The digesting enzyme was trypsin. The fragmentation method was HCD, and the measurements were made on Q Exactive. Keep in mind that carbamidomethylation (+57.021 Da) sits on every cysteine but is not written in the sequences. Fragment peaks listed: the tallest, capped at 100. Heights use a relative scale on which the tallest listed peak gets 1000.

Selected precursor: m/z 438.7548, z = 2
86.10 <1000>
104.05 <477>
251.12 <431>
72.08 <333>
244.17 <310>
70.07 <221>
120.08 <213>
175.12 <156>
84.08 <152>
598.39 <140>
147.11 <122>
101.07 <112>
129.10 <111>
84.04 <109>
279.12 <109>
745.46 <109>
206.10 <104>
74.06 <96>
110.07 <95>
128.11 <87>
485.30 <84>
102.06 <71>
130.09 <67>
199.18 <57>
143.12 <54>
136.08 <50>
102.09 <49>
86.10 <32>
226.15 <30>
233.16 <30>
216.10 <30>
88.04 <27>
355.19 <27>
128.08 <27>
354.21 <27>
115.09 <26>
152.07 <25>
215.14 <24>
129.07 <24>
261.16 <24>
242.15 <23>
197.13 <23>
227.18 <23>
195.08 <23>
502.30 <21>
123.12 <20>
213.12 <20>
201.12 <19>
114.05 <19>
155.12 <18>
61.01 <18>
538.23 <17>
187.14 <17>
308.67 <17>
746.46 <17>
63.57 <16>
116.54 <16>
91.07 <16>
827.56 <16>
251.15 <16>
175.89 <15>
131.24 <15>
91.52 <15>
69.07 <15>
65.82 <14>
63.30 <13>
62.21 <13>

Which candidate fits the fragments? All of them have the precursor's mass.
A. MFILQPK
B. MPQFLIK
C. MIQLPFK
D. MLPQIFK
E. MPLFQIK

Choice A, MFILQPK. The b and y ion matches total 6 for A, 2 for B, 2 for C, 2 for D and 2 for E.

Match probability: 99%
What each peak is: 70.07 (P immonium) | 84.04 (Q-NH3 immonium) | 84.08 (K-NH3 immonium) | 86.10 (L/I immonium) | 101.07 (Q immonium) | 104.05 (M immonium) | 120.08 (F immonium) | 129.10 (y1-H2O) | 130.09 (y1-NH3) | 147.11 (y1) | 199.18 (internal IL-CO) | 226.15 (y2-H2O) | 227.18 (internal IL) | 233.16 (internal FI-CO) | 242.15 (internal LQ) | 244.17 (y2) | 251.12 (a2) | 261.16 (internal FI) | 279.12 (b2) | 354.21 (y3-H2O) | 355.19 (y3-NH3) | 485.30 (y4) | 502.30 (internal FILQ) | 598.39 (y5) | 745.46 (y6)